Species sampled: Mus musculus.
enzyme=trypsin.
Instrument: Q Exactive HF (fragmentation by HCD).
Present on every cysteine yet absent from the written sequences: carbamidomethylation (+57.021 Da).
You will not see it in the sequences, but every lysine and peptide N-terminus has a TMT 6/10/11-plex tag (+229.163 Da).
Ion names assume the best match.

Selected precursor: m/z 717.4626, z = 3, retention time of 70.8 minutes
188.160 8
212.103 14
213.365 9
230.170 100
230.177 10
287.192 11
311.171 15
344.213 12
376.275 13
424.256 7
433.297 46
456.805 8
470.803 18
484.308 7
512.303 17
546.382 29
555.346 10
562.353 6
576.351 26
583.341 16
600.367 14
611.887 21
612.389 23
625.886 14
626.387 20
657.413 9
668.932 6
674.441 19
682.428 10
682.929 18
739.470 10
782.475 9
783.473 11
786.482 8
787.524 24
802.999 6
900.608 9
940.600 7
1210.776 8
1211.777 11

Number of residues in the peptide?
15 amino acid residues.

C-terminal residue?
That is lysine (K).

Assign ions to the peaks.
y(1) 376.275; y(2) 433.297; y(3) 546.382; y(4) 674.441; y(5) 787.524; y(6) 900.608; y(9) 1210.776; b(1) 287.192; b(2) 344.213; b(4) 512.303; b(5) 583.341; b(6) 940.600; b(6)^2 470.803; b(8)^2 576.351; b(9)^2 625.886; b(10)^2 682.428; b(12)^2 802.999; y(4)-NH3 657.413; a(4) 484.308; a(5) 555.346; internal PN 212.103; internal PNV 311.171; internal PNVI 424.256; whole tag 230.170; b(9)^2 13C 626.387; y(9) 13C 1211.777

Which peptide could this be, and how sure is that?
GGPAAKPNVILQIGK
Confidence: very high, 99%

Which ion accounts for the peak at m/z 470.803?
m/z 470.803, ion b(6)^2, the first 6 residues (GGPAAK), charge 2+.